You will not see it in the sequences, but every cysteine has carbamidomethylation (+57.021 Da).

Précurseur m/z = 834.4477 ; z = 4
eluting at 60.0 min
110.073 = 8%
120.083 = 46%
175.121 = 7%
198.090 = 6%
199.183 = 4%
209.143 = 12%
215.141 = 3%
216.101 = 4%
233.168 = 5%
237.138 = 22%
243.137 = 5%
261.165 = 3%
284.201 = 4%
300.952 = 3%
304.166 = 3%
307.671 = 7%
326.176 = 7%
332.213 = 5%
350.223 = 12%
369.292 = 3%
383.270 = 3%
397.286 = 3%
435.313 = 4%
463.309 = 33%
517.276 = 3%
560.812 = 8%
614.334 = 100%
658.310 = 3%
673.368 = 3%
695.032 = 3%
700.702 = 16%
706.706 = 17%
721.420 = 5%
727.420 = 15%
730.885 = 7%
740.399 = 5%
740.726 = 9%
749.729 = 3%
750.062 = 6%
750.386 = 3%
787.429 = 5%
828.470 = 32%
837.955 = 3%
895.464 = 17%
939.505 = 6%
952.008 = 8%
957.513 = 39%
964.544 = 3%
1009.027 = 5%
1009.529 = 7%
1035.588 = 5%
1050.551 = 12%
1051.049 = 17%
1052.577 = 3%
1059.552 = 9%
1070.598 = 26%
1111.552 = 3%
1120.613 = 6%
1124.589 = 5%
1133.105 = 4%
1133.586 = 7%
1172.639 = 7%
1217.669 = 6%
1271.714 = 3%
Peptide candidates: {"HVLIPTKTDDPQDLTDLNTFIETLPNVER": "99%"}
Molecular formula: C147H236N38O50
Monoisotopic mass: 3333.7093 Da
Mass error: +15.7 ppm
Observed mass: 3333.762 Da
Fragment annotation: y5 at 614.334 | imm. F at 120.083 | y8 at 957.513 | b4 at 463.309 | y7 at 828.470 | y9 at 1070.598 | b2 at 237.138 | b19+++ at 706.706 | b19-NH3++ at 1051.049 | b16++ at 895.464 | y6 at 727.420 | b19-H2O++ at 1050.551 | b3 at 350.223 | a2 at 209.143 | b19++ at 1059.552 | imm. H at 110.073 | b10++ at 560.812 | b17++ at 952.008 | b18++ 13C at 1009.529 | b13++ at 730.885 | y1 at 175.121 | y5++ at 307.671 | b11 at 1217.669 | y8-H2O at 939.505 | b10 at 1120.613 | int. NT-H2O at 198.090 | int. IE at 243.137 | b14++ at 787.429 | int. FI-CO at 233.168 | b18++ at 1009.027 | b3-H2O at 332.213 | a4 at 435.313 | int. NT at 216.101 | y2 at 304.166 | b12++ at 673.368 | int. FI at 261.165 | y4 at 517.276 | int. LT at 215.141 | b15++ at 837.955 | int. PTKTDD at 658.310
Probable second peptide in the scan: LIGIVHALEVSEFIK, 2+, precursor 834.50. Ions: b3 at 284.201 | b4 at 397.286 | y8 at 964.544 | y9 at 1035.588 | y11 at 1271.714

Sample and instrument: The proteins underwent trypsin digestion. Instrument used: Q Exactive HF-X. Fragmentation used: HCD.